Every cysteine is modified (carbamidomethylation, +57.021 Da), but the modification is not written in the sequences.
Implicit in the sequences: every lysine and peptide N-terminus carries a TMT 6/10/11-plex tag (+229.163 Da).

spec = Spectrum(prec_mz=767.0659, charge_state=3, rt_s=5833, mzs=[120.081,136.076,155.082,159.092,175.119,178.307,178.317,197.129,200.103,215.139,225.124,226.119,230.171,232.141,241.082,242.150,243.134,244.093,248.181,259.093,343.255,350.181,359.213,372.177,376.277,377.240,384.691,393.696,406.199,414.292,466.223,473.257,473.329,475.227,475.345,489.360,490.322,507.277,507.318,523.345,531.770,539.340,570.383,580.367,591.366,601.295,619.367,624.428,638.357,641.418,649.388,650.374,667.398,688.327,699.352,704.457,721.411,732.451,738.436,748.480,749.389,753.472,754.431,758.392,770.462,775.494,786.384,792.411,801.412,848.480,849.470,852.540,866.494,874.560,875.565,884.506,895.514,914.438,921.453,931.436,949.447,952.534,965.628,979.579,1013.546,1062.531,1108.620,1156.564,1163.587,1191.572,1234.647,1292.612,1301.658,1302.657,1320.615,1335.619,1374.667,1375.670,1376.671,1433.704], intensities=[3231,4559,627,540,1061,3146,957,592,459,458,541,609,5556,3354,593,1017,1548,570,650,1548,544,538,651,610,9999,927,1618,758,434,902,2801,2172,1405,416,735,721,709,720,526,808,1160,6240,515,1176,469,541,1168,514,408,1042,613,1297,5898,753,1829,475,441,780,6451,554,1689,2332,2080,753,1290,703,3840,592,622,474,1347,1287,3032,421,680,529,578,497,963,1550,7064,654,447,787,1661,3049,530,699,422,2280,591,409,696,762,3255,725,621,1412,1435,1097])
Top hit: ENPESYLEELQAQYK (confidence 99%)
Mass error: -1.2 ppm | Explained intensity: 57% | Cleavages seen: 13 of 14 | Neutral mass: 2298.176 Da
Fragment matches: y1 376.277, y2 539.340, y3 667.398, y4 738.436, y5 866.494, y6 979.579, y7 1108.620, b1 359.213, b2 473.257, b4 699.352, b5 786.384, b6 949.447, b7 1062.531, b8 1191.572, b9 1320.615, b10 1433.704, y3-H2O 649.388, y3-NH3 650.374, y4-NH3 721.411, y5-NH3 849.470, y11-NH3++ 792.411, b6-H2O 931.436, a5 758.392, a6 921.453, a8 1163.587, int(QA) 200.103, int(LE-CO) 215.139, int(LE-H2O) 225.124, int(EE-H2O) 241.082, int(LQ) 242.150, int(LE) 243.134, int(EE) 259.093, int(LEE) 372.177, int(YLE) 406.199, imm(Y) 136.076, cleaved tag 230.171
Apparently also in the isolation window: LNLAENEFSGEISSGFK, charge 3, m/z 767.41; its peaks: y2 523.345, b3 570.383, y3 580.367, b4 641.418, y5 754.431, b5 770.462, b6 884.506, b7 1013.546

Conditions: The sample comes from Arabidopsis thaliana. The protease used was trypsin. Measured on Orbitrap Fusion Lumos (HCD).